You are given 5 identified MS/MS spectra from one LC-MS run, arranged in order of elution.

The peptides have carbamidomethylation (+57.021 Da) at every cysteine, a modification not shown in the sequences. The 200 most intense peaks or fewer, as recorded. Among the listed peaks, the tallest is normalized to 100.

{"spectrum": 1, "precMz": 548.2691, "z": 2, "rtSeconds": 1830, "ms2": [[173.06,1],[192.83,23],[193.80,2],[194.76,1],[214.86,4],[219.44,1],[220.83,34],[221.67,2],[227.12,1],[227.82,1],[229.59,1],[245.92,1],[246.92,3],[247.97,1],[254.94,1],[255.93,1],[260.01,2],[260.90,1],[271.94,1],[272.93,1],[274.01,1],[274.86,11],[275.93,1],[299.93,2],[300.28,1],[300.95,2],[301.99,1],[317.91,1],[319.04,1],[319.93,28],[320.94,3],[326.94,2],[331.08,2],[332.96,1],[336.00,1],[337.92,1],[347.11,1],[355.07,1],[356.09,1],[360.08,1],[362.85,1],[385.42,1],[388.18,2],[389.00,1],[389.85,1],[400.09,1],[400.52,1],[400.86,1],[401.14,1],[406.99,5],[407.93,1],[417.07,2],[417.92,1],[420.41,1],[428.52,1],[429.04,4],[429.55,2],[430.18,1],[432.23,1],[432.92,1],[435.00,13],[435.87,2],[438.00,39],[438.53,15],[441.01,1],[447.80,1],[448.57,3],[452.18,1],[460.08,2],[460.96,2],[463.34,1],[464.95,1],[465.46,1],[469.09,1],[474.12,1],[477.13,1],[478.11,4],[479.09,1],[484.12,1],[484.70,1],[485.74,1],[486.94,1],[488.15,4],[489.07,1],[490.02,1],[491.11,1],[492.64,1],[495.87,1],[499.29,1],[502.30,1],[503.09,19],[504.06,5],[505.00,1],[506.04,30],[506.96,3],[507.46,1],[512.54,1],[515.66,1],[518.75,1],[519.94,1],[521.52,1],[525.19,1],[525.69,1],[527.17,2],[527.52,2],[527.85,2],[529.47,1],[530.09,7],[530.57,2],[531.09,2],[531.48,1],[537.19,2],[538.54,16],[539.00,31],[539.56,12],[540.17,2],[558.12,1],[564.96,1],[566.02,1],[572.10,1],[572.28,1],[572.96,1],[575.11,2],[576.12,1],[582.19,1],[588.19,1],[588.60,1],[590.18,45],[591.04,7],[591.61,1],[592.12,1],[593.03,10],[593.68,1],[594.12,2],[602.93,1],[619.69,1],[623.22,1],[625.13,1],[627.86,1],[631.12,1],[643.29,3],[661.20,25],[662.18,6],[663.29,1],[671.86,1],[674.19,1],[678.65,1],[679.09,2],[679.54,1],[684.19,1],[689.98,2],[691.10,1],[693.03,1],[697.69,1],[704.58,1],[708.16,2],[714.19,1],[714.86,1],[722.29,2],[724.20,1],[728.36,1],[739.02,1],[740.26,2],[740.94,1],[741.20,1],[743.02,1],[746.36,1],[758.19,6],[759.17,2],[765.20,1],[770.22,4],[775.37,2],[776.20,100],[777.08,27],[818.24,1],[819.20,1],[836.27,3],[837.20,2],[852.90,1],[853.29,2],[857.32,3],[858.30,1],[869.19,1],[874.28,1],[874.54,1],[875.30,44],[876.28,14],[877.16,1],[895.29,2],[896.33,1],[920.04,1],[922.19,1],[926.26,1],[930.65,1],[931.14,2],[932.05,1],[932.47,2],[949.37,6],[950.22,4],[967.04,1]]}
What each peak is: 260.01 [y2 +LK], 388.18 [y4 +GA], 503.09 [y5 +N(+0.98)], 590.18 [y6 +S], 661.20 [y7 +A], 776.20 [y8 +D], 875.30 [y9 +V], 438.00 [y9++], 220.83 [b2 +GY], 319.93 [b3 +V], 435.00 [b4 +D], 506.04 [b5 +A], 593.03 [b6 +S], 836.27 [b9 +N(+0.98)GA], 949.37 [b10 +L], 758.19 [y8-H2O], 857.32 [y9-H2O], 575.11 [b6-H2O], 192.83 [a2], 406.99 [a4], 539.00 [p-H2O++], 435.87 [b4 iso1], 504.06 [y5 iso1], 506.96 [b5 iso1], 576.12 [b6-H2O iso1], 591.04 [y6 iso1], 662.18 [y7 iso1], 777.08 [y8 iso1], 837.20 [b9 iso1], 858.30 [y9-H2O iso1], 876.28 [y9 iso1], 950.22 [b10 iso1]
Interpretation: GYVDASN(+0.98)GALK (99%)
Calculated monoisotopic mass: 1094.5244 Da; Mass error: -0.7 ppm

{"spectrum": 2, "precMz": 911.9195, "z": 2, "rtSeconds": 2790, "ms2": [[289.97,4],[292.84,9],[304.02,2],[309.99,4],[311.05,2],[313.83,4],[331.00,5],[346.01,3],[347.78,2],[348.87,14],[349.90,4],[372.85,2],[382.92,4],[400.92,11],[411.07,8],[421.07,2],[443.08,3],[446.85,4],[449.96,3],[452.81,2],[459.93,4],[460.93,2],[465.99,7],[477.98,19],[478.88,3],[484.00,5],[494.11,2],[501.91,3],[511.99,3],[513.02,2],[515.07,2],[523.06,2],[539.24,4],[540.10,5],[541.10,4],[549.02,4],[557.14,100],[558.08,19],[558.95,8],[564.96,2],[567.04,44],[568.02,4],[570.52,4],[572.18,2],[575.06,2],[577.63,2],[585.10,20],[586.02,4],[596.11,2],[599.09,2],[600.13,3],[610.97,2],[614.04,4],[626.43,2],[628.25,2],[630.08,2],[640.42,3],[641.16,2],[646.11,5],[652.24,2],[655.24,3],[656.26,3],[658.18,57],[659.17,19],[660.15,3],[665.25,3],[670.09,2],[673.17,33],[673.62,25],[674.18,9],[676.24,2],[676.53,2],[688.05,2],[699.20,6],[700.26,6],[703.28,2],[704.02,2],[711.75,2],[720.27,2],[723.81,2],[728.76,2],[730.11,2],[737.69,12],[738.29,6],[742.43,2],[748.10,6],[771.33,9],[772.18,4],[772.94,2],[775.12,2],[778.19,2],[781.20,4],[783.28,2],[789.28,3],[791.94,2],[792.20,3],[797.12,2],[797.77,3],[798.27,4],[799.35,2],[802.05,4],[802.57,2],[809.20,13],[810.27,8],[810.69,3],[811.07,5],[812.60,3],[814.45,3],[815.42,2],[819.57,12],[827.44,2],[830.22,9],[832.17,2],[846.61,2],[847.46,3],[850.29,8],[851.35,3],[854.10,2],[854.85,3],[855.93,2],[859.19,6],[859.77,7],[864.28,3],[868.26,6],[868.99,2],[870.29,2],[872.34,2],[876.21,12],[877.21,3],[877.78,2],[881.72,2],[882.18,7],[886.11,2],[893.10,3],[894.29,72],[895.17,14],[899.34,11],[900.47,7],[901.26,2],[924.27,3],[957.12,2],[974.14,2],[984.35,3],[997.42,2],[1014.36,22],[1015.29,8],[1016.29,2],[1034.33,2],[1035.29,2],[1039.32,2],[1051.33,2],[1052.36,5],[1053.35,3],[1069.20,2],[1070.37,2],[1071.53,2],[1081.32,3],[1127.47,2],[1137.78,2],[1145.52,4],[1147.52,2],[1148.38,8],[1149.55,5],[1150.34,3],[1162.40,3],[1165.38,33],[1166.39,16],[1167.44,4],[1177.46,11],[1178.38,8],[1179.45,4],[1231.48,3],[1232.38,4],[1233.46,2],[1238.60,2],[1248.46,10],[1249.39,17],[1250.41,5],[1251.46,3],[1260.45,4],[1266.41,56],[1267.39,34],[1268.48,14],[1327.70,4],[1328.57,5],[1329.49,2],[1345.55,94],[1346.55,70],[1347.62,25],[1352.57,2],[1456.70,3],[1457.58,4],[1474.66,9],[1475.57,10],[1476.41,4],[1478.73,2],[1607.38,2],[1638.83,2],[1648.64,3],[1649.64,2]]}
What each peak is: 346.01 [y3 +GNR], 557.14 [y5 +PN], 658.18 [y6 +T], 771.33 [y7 +L], 899.34 [y8 +Q], 1014.36 [y9 +D], 1177.46 [y10 +Y], 1248.46 [y11 +A], 1345.55 [y12 +P], 673.17 [y12++], 1474.66 [y13 +E], 737.69 [y13++], 819.57 [y14++ +Y], 477.98 [b4], 575.06 [b5 +P], 646.11 [b6 +A], 809.20 [b7 +Y], 924.27 [b8 +D], 1052.36 [b9 +Q], 1165.38 [b10 +L], 1266.41 [b11 +T], 1648.64 [b15], 443.08 [y4-NH3], 540.10 [y5-NH3], 641.16 [y6-NH3], 1231.48 [y11-NH3], 1457.58 [y13-NH3], 331.00 [b3-H2O], 792.20 [b7-NH3], 1148.38 [b10-NH3], 1249.39 [b11-NH3], 781.20 [a7], 478.88 [b4 iso1], 659.17 [y6 iso1], 772.18 [y7 iso1], 810.27 [b7 iso1], 900.47 [y8 iso1], 1015.29 [y9 iso1], 1053.35 [b9 iso1], 1149.55 [b10-NH3 iso1], 1166.39 [b10 iso1], 1178.38 [y10 iso1], 1250.41 [b11-NH3 iso1], 1267.39 [b11 iso1], 1346.55 [y12 iso1], 1475.57 [y13 iso1], 1649.64 [b15 iso1]
Interpretation: NAYEPAYDQLTPNGNR (99%)
Calculated monoisotopic mass: 1821.8282 Da; Mass error: -2.1 ppm

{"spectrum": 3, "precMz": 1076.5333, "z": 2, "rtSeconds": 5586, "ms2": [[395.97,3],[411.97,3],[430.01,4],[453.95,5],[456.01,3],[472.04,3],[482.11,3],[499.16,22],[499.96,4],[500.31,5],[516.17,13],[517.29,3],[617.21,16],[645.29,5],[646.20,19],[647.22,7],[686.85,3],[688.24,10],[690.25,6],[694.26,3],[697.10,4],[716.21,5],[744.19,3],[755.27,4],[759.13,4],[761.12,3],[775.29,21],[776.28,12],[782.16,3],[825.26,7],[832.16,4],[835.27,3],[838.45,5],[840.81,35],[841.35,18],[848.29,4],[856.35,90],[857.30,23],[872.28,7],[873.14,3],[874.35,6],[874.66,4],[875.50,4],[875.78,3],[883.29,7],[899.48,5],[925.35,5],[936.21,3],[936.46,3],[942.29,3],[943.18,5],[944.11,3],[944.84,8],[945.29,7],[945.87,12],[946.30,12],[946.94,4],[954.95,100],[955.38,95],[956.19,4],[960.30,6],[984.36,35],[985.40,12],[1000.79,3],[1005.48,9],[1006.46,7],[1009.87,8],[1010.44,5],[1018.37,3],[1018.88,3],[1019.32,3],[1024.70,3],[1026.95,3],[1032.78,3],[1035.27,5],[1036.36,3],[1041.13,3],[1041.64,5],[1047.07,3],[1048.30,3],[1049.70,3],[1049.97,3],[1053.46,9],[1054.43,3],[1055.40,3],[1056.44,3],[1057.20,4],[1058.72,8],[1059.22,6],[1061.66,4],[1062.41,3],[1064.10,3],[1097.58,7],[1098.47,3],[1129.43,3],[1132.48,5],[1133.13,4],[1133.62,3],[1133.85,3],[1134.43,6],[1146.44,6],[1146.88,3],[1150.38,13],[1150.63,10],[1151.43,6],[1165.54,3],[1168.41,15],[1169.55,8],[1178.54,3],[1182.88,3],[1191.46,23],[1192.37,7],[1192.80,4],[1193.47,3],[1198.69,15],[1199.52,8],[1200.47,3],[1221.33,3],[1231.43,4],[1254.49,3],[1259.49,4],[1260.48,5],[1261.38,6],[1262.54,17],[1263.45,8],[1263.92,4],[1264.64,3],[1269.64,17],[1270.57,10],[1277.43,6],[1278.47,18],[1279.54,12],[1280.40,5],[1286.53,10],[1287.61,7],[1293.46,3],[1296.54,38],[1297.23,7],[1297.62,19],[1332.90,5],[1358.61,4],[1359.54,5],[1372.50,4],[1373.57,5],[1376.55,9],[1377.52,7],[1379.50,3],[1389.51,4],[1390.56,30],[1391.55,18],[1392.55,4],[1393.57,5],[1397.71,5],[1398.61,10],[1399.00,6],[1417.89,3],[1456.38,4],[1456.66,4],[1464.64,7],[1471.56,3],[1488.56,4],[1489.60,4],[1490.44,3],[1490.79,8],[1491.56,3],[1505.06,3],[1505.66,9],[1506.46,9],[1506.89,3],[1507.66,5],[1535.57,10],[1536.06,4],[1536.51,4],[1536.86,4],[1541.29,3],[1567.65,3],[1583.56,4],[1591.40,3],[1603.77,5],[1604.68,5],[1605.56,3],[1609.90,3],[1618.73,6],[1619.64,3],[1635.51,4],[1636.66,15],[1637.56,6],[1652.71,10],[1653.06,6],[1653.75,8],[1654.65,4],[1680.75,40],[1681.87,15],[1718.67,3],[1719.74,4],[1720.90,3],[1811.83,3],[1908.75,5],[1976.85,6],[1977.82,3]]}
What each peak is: 516.17 [y4], 617.21 [y5 +T], 688.24 [y6 +A], 856.35 [y8 +PA], 984.36 [y9 +Q], 1097.58 [y10 +L], 1198.69 [y11 +T], 1269.64 [y12 +A], 1397.71 [y13 +Q], 1680.75 [y15 +PW], 840.81 [y15++], 1811.83 [y16 +M], 954.95 [y17++ +P], 472.04 [b4], 755.27 [b6 +PW], 883.29 [b7 +Q], 1168.41 [b10 +ATL], 1296.54 [b11 +Q], 1393.57 [b12 +P], 1464.64 [b13 +A], 1535.57 [b14 +A], 1636.66 [b15 +T], 499.16 [y4-NH3], 945.87 [y17-H2O++], 936.21 [b8-H2O], 1150.38 [b10-H2O], 1278.47 [b11-H2O], 1376.55 [b12-NH3], 1618.73 [b15-H2O], 499.96 [y4-NH3 iso1], 517.29 [y4 iso1], 857.30 [y8 iso1], 985.40 [y9 iso1], 1098.47 [y10 iso1], 1169.55 [b10 iso1], 1199.52 [y11 iso1], 1270.57 [y12 iso1], 1279.54 [b11-H2O iso1], 1377.52 [b12-NH3 iso1], 1637.56 [b15 iso1], 1681.87 [y15 iso1]
Interpretation: DQPMPWQATLQPAATPIMR (99%)
Calculated monoisotopic mass: 2151.0605 Da; Mass error: -3.9 ppm

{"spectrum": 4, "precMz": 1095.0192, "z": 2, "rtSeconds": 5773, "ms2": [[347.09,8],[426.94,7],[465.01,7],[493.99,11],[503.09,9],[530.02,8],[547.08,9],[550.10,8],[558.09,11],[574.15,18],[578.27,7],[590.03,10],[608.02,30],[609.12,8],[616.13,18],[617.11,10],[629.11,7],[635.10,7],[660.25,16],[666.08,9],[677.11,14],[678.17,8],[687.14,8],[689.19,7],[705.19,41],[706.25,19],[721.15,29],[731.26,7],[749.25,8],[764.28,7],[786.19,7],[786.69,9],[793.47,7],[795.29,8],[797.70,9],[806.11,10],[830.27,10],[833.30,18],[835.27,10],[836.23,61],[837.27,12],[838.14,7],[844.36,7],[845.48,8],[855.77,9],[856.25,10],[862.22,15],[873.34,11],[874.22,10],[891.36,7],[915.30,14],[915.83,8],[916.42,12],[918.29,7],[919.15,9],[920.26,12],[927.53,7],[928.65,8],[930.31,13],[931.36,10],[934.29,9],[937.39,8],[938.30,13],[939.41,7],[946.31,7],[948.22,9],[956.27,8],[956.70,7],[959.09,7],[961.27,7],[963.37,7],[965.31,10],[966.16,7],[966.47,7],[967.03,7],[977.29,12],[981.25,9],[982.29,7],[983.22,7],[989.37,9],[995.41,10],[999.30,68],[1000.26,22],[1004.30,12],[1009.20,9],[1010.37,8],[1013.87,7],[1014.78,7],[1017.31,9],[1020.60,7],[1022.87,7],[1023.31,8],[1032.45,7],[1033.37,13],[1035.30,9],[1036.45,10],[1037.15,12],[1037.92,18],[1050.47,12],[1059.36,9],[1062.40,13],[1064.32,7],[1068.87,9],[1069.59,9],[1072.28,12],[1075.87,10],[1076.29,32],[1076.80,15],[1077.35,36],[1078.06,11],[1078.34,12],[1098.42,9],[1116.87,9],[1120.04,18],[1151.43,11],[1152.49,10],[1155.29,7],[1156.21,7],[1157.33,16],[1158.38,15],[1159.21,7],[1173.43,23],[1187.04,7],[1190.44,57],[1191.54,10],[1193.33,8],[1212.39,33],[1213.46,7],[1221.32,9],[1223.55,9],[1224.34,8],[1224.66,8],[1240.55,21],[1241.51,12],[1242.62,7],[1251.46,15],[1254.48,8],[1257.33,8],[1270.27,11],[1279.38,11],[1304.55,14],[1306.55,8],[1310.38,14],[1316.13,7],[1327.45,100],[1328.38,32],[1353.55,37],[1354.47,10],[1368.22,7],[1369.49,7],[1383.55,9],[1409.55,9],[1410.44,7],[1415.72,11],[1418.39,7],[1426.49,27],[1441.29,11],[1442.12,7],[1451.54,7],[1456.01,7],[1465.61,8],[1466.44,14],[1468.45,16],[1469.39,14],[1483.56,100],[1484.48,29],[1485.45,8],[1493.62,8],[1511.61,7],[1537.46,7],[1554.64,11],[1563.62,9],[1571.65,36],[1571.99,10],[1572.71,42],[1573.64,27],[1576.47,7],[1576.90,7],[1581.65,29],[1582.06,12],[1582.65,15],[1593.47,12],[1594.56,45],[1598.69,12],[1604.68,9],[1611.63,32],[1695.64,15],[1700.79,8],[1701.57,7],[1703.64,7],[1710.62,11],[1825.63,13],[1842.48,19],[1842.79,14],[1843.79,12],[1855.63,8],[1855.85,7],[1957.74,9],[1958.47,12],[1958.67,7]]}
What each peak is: 347.09 [y3 +N(+0.98)GR], 493.99 [y4 +F], 608.02 [y5 +N], 721.15 [y6 +L], 836.23 [y7 +D], 999.30 [y8 +Y], 1098.42 [y9 +V], 1212.39 [y10 +N], 1327.45 [y11 +D], 1426.49 [y12 +V], 1483.56 [y13 +G], 1611.63 [y14 +Q], 1710.62 [y15 +V], 855.77 [y15++], 937.39 [y16++ +Y], 578.27 [b5], 706.25 [b6 +Q], 862.22 [b8 +GV], 977.29 [b9 +D], 1190.44 [b11 +NV], 1353.55 [b12 +Y], 1468.45 [b13 +D], 1581.65 [b14 +L], 1695.64 [b15 +N], 1842.79 [b16 +F], 1957.74 [b17 +N(+0.98)], 1310.38 [y11-NH3], 1594.56 [y14-NH3], 1855.63 [y16-H2O], 689.19 [b6-NH3], 844.36 [b8-H2O], 1173.43 [b11-NH3], 1451.54 [b13-NH3], 1563.62 [b14-H2O], 609.12 [y5 iso1], 837.27 [y7 iso1], 1000.26 [y8 iso1], 1191.54 [b11 iso1], 1213.46 [y10 iso1], 1328.38 [y11 iso1], 1354.47 [b12 iso1], 1469.39 [b13 iso1], 1484.48 [y13 iso1], 1843.79 [b16 iso1]
Interpretation: LAMYVQGVDNVYDLNFN(+0.98)GR (90%)
Calculated monoisotopic mass: 2188.0259 Da; Mass error: -0.9 ppm

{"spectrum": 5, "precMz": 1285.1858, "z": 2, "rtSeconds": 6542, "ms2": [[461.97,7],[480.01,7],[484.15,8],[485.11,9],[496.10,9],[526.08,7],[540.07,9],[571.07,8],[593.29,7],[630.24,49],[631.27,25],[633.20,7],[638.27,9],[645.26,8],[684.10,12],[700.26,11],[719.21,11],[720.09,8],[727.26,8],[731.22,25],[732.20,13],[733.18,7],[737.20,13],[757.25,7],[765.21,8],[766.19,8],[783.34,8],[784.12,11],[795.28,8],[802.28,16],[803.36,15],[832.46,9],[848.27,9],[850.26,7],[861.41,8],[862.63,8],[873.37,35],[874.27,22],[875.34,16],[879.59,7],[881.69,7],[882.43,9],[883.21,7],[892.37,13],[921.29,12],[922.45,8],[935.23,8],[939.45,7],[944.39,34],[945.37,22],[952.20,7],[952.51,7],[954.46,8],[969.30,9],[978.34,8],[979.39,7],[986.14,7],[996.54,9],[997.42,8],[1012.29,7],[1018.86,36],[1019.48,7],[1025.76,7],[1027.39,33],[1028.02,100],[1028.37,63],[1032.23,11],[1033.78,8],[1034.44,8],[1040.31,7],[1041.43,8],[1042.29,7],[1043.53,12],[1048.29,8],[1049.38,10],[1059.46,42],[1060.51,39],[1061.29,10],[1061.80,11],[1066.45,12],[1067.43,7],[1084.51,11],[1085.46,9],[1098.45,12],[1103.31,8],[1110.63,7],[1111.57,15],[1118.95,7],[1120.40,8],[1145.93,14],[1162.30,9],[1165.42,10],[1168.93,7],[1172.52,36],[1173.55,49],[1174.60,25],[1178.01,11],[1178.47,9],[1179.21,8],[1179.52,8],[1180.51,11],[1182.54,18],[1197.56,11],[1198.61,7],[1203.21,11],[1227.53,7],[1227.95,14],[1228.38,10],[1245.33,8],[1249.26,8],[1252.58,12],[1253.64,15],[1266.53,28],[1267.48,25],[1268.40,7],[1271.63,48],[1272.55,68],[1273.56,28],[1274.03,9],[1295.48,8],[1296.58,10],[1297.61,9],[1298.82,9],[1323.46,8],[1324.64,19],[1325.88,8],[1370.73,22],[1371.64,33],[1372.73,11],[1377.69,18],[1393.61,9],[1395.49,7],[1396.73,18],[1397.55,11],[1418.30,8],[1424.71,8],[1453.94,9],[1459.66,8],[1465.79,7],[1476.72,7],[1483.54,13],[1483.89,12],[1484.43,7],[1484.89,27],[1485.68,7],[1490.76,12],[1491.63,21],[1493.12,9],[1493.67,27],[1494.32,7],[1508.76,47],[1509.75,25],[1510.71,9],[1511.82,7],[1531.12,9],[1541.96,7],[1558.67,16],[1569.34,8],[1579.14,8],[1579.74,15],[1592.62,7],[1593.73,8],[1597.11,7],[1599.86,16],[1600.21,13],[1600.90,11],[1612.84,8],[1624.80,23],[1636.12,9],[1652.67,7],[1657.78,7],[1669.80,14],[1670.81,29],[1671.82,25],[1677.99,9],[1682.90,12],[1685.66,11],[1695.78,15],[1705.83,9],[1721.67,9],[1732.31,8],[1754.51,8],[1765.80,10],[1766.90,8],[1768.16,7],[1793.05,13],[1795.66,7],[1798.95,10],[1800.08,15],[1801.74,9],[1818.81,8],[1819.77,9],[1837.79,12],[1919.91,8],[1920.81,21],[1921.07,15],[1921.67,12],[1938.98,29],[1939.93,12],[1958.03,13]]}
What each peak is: 630.24 [y6], 731.22 [y7 +T], 802.28 [y8 +A], 873.37 [y9 +A], 944.39 [y10 +A], 1059.46 [y11 +D], 1172.52 [y12 +L], 1271.63 [y13 +V], 1370.73 [y14 +V], 1483.89 [y15 +L], 1669.80 [y17 +AD], 1798.95 [y18 +E], 1028.02 [y21++ +PGT], 1227.53 [y25++], 969.30 [b10], 1084.51 [b11 +D], 1197.56 [b12 +L], 1296.58 [b13 +V], 1508.76 [b15 +VL], 1765.80 [b18 +DAA], 1041.43 [y11-H2O], 1253.64 [y13-H2O], 1465.79 [y15-H2O], 496.10 [b5-H2O], 593.29 [b6-H2O], 1066.45 [b11-H2O], 1377.69 [b14-H2O], 1490.76 [b15-H2O], 1818.81 [b19-H2O], 1919.91 [b20-H2O], 631.27 [y6 iso1], 732.20 [y7 iso1], 874.27 [y9 iso1], 945.37 [y10 iso1], 1085.46 [b11 iso1], 1198.61 [b12 iso1], 1297.61 [b13 iso1], 1509.75 [b15 iso1], 1766.90 [b18 iso1], 1819.77 [b19-H2O iso1]
Interpretation: IGTLEPGTEADLVVLDAAATPAMALK with an M+2 precursor (99%)
Calculated monoisotopic mass: 2566.3564 Da

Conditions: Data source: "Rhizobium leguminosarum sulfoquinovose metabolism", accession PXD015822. Species: Rhizobium cf. leguminosarum. The study examines how Rhizobium leguminosarum metabolises sulfoquinovose by comparing whole-cell proteomes of cultures grown with and without sulfoquinovose. Five biological replicates per growth condition were analysed by label-free quantification. Proteins were cut into peptides with trypsin. The spectra come from LTQ Orbitrap Elite, and fragmentation was by CID. The fragment scans are low resolution (about ±0.5 m/z).